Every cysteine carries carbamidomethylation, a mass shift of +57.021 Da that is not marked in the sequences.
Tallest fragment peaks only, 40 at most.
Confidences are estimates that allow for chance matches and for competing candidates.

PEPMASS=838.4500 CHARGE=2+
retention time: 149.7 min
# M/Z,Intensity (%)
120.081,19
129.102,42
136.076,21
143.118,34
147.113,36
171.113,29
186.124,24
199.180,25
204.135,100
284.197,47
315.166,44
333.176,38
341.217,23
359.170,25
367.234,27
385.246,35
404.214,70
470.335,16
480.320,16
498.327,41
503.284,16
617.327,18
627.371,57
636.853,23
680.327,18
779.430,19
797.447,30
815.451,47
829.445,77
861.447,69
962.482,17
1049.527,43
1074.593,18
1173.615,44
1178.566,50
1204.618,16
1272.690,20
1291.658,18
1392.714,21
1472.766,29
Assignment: [Acetyl]-KLTIESTPFNVAEGK, probability 99%
Modified residues: acetylation on the N-terminus | Chemical formula: C75H122N18O25 | Precursor error: +1.5 ppm | Share of listed intensity explained: 88% | Bond coverage: 12 of 14 | Measured neutral mass: 1674.885 Da | Order taken from the database: S6-T7, P8-F9
Fragment ions: imm. F = 120.08, y1-H2O = 129.10, a1 = 143.12, y1 = 147.11, b1 = 171.11, y2-H2O = 186.12, y2 = 204.14, b2 = 284.20, y3-H2O = 315.17, y3 = 333.18, internal PFN = 359.17, b3-H2O = 367.23, b3 = 385.25, y4 = 404.21, a4 = 470.34, b4-H2O = 480.32, b4 = 498.33, y5 = 503.28, y6 = 617.33, b5 = 627.37, b11(2+) = 636.85, b7-H2O = 797.45, b7 = 815.45, p-H2O(2+) = 829.45, y8 = 861.45, y10 = 1049.53, b10 = 1173.62, y11 = 1178.57, b11 = 1272.69, y12 = 1291.66, y13 = 1392.71, b13 = 1472.77

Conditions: Species of origin: Homo sapiens. Sample conditions: material: colorectal tissue, microdissected cells (FFPE); clinical group: cancer. Fragmented by HCD.